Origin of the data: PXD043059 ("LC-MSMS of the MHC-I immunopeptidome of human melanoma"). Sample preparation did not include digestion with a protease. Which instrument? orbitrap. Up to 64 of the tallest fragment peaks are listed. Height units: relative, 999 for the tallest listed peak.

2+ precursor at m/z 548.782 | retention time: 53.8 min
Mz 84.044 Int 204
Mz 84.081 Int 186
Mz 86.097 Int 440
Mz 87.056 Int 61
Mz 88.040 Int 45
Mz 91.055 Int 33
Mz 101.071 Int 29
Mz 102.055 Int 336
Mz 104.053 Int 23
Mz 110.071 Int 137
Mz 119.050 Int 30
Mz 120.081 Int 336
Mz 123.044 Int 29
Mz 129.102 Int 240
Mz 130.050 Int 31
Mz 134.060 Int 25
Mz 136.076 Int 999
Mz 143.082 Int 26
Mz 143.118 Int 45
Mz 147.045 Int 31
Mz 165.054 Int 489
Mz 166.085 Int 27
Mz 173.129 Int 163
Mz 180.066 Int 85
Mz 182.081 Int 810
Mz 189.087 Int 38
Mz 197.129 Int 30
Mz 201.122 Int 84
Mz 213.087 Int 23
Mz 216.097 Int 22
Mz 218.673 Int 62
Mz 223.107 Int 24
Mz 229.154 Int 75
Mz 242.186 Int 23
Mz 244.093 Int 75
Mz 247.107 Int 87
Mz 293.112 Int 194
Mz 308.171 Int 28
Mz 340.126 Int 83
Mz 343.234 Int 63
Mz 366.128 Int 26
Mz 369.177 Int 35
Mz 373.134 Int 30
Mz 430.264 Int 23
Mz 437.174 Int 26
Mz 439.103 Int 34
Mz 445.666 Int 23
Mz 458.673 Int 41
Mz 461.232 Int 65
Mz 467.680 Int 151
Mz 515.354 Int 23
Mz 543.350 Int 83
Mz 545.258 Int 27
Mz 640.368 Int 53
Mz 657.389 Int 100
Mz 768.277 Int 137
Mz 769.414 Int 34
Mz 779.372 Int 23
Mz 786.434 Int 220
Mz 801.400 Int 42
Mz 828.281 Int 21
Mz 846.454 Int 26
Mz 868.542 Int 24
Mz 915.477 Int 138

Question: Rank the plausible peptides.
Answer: KLTSLNEEY
Estimated probability: 99%
Could also be: none close

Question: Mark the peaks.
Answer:
| m/z | ion |
|---|---|
| 84.044 | imm E-H2O |
| 84.081 | imm K-NH3 |
| 86.097 | imm L/I |
| 87.056 | imm N |
| 102.055 | imm E |
| 136.076 | imm Y |
| 173.129 | int. SL-CO |
| 182.081 | y1 |
| 189.087 | int. TS |
| 201.122 | int. SL |
| 216.097 | int. NE-CO |
| 242.186 | b2 |
| 244.093 | int. NE |
| 293.112 | y2-H2O |
| 343.234 | b3 |
| 373.134 | int. NEE |
| 430.264 | b4 |
| 515.354 | a5 |
| 543.350 | b5 |
| 640.368 | b6-NH3 |
| 657.389 | b6 |
| 769.414 | b7-NH3 |
| 786.434 | b7 |
| 915.477 | b8 |

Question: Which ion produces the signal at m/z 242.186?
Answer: mz=242.186; ion=b2; description=the first 2 residues (KL), charge 1+